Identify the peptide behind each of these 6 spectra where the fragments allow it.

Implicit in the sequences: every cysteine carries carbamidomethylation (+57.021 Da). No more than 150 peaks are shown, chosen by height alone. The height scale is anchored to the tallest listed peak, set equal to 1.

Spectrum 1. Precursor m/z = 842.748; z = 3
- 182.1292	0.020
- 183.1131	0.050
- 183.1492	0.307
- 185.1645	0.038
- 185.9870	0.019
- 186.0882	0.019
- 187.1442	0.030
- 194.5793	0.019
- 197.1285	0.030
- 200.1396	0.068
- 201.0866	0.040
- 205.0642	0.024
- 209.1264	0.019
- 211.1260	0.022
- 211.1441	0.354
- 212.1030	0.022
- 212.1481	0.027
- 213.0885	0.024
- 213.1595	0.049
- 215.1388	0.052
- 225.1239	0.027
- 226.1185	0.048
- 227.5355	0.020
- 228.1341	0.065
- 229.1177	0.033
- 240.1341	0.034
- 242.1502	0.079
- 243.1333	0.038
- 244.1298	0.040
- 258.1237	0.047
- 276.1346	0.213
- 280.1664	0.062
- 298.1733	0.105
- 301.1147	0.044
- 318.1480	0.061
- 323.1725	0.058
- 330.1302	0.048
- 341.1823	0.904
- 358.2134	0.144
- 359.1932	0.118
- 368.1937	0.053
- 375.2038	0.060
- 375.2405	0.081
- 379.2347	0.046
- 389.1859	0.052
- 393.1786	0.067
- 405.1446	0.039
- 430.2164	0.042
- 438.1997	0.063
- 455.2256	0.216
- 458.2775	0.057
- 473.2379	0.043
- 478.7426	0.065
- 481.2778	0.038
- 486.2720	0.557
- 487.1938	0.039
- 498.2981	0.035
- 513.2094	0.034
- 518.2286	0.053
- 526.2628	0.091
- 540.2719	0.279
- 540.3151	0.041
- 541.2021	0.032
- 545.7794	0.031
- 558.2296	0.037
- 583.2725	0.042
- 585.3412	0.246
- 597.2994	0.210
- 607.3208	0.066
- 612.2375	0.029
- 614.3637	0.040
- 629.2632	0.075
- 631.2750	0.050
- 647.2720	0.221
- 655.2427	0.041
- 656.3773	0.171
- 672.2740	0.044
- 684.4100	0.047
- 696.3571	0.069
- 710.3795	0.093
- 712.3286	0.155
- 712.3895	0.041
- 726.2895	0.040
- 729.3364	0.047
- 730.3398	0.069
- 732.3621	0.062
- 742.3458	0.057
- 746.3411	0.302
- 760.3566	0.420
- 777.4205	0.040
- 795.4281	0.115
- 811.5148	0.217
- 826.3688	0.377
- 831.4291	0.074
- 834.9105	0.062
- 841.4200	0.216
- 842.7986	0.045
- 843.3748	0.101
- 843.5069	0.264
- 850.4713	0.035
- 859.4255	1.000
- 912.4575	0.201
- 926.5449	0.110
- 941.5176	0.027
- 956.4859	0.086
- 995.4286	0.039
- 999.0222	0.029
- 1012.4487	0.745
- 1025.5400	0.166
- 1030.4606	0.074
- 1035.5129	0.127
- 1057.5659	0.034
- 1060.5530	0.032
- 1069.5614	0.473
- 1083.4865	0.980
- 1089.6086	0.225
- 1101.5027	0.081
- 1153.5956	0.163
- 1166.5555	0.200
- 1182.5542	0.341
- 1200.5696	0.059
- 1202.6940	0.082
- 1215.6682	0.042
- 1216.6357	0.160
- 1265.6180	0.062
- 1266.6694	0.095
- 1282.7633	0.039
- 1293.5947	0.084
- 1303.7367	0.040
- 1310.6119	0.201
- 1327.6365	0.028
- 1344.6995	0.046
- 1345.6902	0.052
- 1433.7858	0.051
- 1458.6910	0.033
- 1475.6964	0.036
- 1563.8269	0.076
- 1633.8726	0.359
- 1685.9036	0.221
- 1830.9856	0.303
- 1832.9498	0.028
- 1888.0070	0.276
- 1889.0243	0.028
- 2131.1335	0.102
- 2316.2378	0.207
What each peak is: -
Sequence: not identified

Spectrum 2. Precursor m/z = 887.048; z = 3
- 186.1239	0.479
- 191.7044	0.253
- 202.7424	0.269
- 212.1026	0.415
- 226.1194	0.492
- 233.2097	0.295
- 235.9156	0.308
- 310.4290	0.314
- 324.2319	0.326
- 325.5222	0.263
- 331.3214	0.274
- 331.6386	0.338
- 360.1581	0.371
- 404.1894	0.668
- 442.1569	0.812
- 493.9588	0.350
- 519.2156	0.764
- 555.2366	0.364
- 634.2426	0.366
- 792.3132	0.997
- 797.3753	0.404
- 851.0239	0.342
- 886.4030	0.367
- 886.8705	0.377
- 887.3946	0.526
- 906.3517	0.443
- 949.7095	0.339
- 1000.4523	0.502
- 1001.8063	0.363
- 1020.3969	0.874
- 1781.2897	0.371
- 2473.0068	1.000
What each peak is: 404.1894 = y3 +NDR, 519.2156 = y4 +D, 634.2426 = y5 +D, 792.3132 = y7 +GT, 906.3517 = y8 +N, 1020.3969 = y9 +N, 2473.0068 = y23, 186.1239 = b2 +GK, 212.1026 = internal PN, 442.1569 = internal PNDD, 555.2366 = internal PNDDI
Sequence: GKPNDDINKGPSGDNENNGTDDNDR selected as M+1
Match probability: 0.90
Modifications: none
Chemical formula: C102H160N36O48
Calculated monoisotopic mass: 2657.1186 Da
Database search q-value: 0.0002

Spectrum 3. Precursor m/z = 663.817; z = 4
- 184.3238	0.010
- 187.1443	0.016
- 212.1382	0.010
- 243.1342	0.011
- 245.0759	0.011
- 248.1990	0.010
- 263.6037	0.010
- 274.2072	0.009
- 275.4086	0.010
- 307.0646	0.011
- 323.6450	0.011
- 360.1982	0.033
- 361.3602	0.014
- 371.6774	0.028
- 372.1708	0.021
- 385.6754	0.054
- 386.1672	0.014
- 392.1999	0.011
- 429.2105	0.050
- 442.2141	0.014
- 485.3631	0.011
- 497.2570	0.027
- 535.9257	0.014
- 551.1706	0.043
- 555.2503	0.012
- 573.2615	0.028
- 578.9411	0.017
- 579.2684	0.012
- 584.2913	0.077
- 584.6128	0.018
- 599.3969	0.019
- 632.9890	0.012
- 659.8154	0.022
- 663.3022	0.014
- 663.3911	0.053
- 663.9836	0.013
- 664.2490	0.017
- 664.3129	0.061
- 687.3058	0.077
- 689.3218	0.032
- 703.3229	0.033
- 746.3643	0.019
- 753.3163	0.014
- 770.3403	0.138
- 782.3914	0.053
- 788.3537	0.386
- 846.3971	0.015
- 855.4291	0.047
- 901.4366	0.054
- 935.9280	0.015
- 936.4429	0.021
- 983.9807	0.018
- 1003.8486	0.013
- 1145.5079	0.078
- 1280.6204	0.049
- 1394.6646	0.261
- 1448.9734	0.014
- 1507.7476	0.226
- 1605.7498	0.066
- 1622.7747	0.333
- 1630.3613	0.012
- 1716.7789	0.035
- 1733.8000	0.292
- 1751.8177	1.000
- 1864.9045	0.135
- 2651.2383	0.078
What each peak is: 360.1982 = y3 +ANR, 497.2570 = y4 +H, 584.2913 = y5 +S, 782.3914 = y7 +PT, 1280.6204 = y11, 1394.6646 = y12 +N, 1507.7476 = y13 +I, 1622.7747 = y14 +D, 1751.8177 = y15 +E, 584.6128 = y15^3+, 1864.9045 = y16 +I, 429.2105 = b4, 573.2615 = b6 +GS, 687.3058 = b7 +N, 788.3537 = b8 +T, 901.4366 = b9 +I, 1145.5079 = b11 +ED, 935.9280 = b17^2+, 689.3218 = y12-NH3^2+, 1605.7498 = y14-NH3, 1733.8000 = y15-H2O, 555.2503 = b6-H2O, 770.3403 = b8-H2O, 385.6754 = b8-H2O^2+, 386.1672 = b8-NH3^2+, 442.2141 = b9-H2O^2+, 243.1342 = internal IE, 245.0759 = internal ED
Sequence: KGQN(+0.98)GSNTIEDINNNRNPTSHANR
Match probability: 0.95
Modifications: deamidation on N4
Chemical formula: C104H170N40O42
Calculated monoisotopic mass: 2651.2396 Da

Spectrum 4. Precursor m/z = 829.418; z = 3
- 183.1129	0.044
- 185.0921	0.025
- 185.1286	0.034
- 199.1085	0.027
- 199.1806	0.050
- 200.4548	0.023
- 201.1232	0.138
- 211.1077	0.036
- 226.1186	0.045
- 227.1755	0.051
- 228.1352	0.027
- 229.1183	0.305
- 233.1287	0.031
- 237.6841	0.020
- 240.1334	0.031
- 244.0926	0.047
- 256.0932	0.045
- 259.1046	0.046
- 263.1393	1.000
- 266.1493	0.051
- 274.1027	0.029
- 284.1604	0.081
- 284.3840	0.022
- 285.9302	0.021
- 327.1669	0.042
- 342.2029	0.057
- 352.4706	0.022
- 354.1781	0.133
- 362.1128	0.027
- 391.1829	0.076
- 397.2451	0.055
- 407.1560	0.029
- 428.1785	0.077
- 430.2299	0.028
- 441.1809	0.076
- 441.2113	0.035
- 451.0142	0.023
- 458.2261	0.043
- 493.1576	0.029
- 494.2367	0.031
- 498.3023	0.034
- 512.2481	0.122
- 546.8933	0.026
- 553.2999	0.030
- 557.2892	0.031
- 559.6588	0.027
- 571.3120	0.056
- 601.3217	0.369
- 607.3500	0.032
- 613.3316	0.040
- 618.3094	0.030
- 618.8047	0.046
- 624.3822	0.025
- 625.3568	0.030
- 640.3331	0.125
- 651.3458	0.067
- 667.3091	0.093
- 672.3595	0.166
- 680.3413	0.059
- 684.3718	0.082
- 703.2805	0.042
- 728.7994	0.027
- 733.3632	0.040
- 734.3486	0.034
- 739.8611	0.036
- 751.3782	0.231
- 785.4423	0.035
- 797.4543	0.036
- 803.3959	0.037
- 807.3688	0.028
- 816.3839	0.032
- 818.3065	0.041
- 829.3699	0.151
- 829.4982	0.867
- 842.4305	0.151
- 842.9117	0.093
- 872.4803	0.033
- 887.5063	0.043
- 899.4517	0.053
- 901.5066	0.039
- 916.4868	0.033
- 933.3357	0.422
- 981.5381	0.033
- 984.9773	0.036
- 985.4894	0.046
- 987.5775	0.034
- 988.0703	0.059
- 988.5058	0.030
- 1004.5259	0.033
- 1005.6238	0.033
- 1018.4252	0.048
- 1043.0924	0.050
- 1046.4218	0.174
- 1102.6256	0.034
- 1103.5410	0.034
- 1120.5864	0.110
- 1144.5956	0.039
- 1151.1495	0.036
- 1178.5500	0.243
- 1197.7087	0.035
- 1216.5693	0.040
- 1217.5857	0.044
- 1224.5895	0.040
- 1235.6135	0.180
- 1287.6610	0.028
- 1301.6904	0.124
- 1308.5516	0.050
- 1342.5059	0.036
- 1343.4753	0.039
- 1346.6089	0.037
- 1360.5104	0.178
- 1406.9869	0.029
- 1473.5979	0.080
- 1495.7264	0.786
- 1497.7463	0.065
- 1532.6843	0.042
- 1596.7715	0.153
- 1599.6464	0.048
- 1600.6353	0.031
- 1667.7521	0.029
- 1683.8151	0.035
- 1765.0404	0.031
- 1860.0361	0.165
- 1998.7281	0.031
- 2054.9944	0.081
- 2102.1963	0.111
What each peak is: 391.1829 = y3 +DEK, 601.3217 = y5 +PI, 672.3595 = y6 +A, 785.4423 = y7 +L, 872.4803 = y8 +S, 1216.5693 = y11 +NDD, 274.1027 = b3 +GSE, 458.2261 = b5 +IA, 571.3120 = b6 +L, 1497.7463 = b15, 256.0932 = b3-H2O, 553.2999 = b6-H2O, 430.2299 = a5
Sequence: GSEIALVGLIDAENDDSLAPIDEK selected as M+2
Match probability: 0.90
Modifications: none
Chemical formula: C106H174N26O42
Calculated monoisotopic mass: 2483.2279 Da
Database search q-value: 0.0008

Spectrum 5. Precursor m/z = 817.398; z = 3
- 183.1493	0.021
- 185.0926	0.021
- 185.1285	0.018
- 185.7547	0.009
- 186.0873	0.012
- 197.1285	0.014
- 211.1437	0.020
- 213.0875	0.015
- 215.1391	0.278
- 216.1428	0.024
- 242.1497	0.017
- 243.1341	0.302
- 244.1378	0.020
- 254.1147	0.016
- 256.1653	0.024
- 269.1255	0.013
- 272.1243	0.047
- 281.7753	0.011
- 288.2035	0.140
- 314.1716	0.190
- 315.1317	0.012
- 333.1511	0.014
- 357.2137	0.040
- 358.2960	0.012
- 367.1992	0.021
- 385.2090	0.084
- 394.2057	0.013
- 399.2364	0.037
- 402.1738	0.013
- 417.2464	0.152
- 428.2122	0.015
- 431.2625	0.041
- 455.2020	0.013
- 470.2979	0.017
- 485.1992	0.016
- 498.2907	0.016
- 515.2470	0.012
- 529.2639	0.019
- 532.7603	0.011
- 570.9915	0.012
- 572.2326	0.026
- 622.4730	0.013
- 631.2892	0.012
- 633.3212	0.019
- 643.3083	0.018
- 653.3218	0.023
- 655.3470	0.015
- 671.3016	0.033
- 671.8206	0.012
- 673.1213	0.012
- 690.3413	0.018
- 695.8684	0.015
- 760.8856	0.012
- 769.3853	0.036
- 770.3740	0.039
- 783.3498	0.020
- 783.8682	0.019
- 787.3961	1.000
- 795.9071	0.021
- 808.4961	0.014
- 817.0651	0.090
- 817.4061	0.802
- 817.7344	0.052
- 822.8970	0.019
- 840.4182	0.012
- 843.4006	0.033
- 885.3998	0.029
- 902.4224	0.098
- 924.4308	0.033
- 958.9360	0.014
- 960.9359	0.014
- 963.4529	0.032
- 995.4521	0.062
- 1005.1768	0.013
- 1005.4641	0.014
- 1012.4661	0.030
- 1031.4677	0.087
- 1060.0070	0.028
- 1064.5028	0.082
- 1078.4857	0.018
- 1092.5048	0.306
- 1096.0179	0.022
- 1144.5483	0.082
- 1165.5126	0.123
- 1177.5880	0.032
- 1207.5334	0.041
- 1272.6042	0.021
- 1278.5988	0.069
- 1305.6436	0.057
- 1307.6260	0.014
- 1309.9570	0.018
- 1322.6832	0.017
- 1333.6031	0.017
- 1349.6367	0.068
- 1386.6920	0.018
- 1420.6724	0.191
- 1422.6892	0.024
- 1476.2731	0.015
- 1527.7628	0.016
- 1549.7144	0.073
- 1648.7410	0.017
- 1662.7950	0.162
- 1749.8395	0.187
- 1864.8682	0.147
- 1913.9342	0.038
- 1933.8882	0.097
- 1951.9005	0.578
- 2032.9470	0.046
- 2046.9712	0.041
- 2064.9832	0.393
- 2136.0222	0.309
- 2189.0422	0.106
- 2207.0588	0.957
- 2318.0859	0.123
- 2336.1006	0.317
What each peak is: 995.4521 = y8, 1092.5048 = y9 +P, 1207.5334 = y10 +D, 315.1317 = b3 +QEG, 428.2122 = b4 +I, 843.4006 = b8
Sequence: QEGIFPGNWLVDPPVNMDEYK selected as M+2
Match probability: 0.55

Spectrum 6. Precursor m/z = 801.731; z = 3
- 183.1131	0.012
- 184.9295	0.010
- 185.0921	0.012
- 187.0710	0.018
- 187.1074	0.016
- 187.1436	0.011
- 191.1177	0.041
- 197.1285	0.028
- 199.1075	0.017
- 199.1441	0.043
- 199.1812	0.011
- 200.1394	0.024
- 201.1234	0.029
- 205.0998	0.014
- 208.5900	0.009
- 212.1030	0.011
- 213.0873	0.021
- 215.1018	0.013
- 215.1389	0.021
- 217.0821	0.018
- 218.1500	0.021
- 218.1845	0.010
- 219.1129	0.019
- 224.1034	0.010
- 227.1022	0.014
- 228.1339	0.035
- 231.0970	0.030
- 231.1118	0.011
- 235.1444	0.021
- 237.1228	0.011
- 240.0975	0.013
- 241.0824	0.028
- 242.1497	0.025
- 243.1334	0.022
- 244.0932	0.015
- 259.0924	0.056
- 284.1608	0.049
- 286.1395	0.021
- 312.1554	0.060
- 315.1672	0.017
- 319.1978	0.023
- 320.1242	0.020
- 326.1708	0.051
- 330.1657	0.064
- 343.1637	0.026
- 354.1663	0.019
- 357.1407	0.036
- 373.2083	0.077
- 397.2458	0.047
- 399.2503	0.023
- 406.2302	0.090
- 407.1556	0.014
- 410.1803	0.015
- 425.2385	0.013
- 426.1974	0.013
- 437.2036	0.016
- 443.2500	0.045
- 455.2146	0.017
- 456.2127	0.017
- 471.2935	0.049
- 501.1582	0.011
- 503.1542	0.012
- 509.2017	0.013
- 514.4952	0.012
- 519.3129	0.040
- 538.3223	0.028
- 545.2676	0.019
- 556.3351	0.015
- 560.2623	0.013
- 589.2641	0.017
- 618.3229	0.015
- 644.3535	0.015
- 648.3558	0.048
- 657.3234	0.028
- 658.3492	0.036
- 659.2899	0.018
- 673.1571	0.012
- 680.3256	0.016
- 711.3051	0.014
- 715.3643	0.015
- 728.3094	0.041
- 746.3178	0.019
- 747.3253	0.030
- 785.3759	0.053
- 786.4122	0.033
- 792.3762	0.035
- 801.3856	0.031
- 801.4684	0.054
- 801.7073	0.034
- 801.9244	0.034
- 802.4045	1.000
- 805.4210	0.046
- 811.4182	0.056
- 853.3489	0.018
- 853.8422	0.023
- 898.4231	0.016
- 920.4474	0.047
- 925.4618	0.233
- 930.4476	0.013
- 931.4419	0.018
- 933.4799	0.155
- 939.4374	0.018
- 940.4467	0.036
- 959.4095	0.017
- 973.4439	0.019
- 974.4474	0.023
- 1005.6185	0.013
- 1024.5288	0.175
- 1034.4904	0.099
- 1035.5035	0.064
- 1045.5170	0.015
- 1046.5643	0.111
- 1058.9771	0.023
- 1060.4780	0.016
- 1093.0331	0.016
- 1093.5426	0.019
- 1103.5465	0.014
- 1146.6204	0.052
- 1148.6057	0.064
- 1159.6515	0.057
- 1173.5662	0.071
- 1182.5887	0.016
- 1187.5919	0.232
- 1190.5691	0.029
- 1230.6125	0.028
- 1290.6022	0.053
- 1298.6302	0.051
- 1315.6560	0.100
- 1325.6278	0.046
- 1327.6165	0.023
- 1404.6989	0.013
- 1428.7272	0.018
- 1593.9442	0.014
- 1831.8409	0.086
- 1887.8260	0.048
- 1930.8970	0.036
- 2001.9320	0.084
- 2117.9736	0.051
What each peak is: 218.1500 = y2 +AK, 319.1978 = y3 +T, 406.2302 = y4 +S, 519.3129 = y5 +I, 648.3558 = y6 +E, 811.4182 = y7 +Y, 925.4618 = y8 +N, 1024.5288 = y9 +V, 1187.5919 = y10 +Y, 1315.6560 = y11 +Q, 1428.7272 = y12 +L, 259.0924 = b2 +EE, 659.2899 = b6, 746.3178 = b7 +S, 973.4439 = b9 +LN, 200.1394 = y2-H2O, 201.1234 = y2-NH3, 1298.6302 = y11-NH3, 241.0824 = b2-H2O, 354.1663 = b3-H2O, 455.2146 = b4-H2O, 728.3094 = b7-H2O, 231.0970 = a2, 312.1554 = internal ITD-H2O, 315.1672 = internal SLN, 330.1657 = internal ITD, 373.2083 = internal ISTA, 407.1556 = internal NYE, 747.3253 = b7 isotope, 974.4474 = b9 isotope
Sequence: EEITDASLNLQYVNYEISTAK selected as M+2
Match probability: 0.99
Modifications: none
Chemical formula: C105H165N25O39
Calculated monoisotopic mass: 2400.1697 Da
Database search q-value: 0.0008

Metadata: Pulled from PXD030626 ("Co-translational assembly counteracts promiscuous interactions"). The sample was taken from Saccharomyces cerevisiae. Peptides were generated by digestion with trypsin. The data come from Orbitrap Fusion Lumos. Fragments with a clear isotope pattern were recalculated as singly charged ions.